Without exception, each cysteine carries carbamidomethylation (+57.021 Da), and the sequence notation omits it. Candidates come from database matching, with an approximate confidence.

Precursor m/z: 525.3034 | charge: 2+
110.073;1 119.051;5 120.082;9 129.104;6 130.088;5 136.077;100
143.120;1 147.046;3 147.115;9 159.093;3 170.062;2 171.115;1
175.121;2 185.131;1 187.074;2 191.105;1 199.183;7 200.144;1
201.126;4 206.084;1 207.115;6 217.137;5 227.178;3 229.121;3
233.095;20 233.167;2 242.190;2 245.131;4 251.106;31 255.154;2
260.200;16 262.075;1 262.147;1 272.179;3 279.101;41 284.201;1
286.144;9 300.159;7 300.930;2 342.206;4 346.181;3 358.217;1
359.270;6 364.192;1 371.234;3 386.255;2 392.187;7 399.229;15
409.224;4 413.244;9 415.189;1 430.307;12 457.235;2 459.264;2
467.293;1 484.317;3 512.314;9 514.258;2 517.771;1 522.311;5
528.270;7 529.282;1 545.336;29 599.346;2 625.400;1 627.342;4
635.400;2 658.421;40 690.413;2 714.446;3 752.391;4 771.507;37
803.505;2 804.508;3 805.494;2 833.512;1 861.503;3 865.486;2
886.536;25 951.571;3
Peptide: YDIIDAVLK
Probability: 99%
PTMs: none
Elemental formula: C49H80N10O15
Theoretical neutral mass: 1048.5805 Da
Bonds covered: 8 of 8
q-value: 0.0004
Organism: Carnobacterium maltaromaticum
Ions assigned:
- immonium Y, 136.077
- b2, 279.101
- y6, 658.421
- y7, 771.507
- a2, 251.106
- y5, 545.336
- y8, 886.536
- y2, 260.200
- int. IDAV, 399.229
- y4, 430.307
- int. DAV, 286.144
- int. IIDA, 413.244
- y1, 147.115
- b3, 392.187
- int. IDA, 300.159
- int. II-CO, 199.183
- y3, 359.270
- y1-H2O, 129.104
- y1-NH3, 130.088
- int. DII, 342.206
- int. DI-CO, 201.126
- int. DI, 229.121
- int. II, 227.178
- y2-H2O, 242.190
- int. DA, 187.074
- y7²⁺, 386.255
- int. DIID, 457.235
- a3, 364.192
- int. AV, 171.115
- int. AV-CO, 143.120
- int. AVL, 284.201

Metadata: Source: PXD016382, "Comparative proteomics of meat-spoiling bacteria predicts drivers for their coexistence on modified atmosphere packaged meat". Sample details: material: bacterial cells; medium: meat simulation medium; time: exponential growth phase. The proteins had been digested by trypsin. Instrument = Q Exactive HF-X; fragmentation = HCD.